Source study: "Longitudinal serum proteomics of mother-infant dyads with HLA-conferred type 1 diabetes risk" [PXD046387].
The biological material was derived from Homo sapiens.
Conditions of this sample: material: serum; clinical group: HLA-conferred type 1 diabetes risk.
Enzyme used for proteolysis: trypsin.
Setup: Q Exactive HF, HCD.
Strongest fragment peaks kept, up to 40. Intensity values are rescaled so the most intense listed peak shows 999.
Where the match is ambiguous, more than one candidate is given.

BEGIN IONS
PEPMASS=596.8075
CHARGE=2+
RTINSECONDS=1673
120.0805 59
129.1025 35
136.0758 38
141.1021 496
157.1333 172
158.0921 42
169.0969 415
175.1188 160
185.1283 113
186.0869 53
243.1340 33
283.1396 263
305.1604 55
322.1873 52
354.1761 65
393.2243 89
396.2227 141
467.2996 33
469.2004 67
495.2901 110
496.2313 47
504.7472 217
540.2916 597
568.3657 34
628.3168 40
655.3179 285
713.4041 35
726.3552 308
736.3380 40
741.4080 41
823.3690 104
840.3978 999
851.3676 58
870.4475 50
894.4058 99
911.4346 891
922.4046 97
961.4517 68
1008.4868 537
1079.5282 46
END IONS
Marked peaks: y_1 +R at 175.1188, y_2 +F at 322.1873, y_3 +A at 393.2243, y_4 +F at 540.2916, y_5 +D at 655.3179, y_6 +A at 726.3552, y_7 +N at 840.3978, y_8 +A at 911.4346, y_9 +P at 1008.4868, y_9²⁺ at 504.7472, y_10 +A at 1079.5282, b_2 +IA at 185.1283, y_1-NH3 at 158.0921, y_2-NH3 at 305.1604, y_7-NH3 at 823.3690, y_8-NH3 at 894.4058, y_9-NH3²⁺ at 496.2313, a_2 at 157.1333, internal AP-CO at 141.1021, internal AP at 169.0969, internal AN at 186.0869, internal PAN at 283.1396, internal APAN at 354.1761, internal PANAD at 469.2004, imm F at 120.0805
First choice: IAPANADFAFR (confidence 0.99)
Modified residues: none | Calculated monoisotopic mass: 1191.6037 Da | Precursor error: -2.7 ppm | Bond coverage: 10 of 10 | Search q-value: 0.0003 | Source protein: Kallistatin (SERPINA4, P29622) | Protein positions: 51-61 | Species: Homo sapiens